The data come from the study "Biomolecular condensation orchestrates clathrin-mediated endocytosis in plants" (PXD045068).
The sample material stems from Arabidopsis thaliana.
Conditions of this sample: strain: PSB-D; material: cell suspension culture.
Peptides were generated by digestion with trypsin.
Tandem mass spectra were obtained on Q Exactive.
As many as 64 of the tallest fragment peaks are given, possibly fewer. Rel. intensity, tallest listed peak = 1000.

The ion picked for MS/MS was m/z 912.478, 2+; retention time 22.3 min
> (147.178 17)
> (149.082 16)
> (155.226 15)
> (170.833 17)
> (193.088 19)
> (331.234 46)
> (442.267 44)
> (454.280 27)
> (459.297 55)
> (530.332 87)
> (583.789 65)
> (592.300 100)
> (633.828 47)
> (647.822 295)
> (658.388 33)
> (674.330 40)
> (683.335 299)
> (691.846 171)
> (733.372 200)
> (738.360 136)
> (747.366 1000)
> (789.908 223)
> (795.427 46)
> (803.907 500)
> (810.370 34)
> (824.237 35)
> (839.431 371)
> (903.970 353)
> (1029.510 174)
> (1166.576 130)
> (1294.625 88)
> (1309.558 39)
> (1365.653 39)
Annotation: y3 +IAK (331.234), y4 +Q (459.297), y5 +A (530.332), y6 +Q (658.388), b8 (1029.510), b9 +H (1166.576), b9 2+ (583.789), b10 +Q (1294.625), b10 2+ (647.822), b11 +A (1365.653), b11 2+ (683.335), b12 2+ +Q (747.366), b13 2+ +I (803.907), b14 2+ +A (839.431), y4-NH3 (442.267), b11-H2O 2+ (674.330), b12-H2O 2+ (738.360), p-NH3 2+ (903.970)
Shortlist:
- RPLNYQQEHQAQIAK (prob. 0.99)
PTMs: none | Explained intensity: 79% | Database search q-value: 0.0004 | Species: Arabidopsis thaliana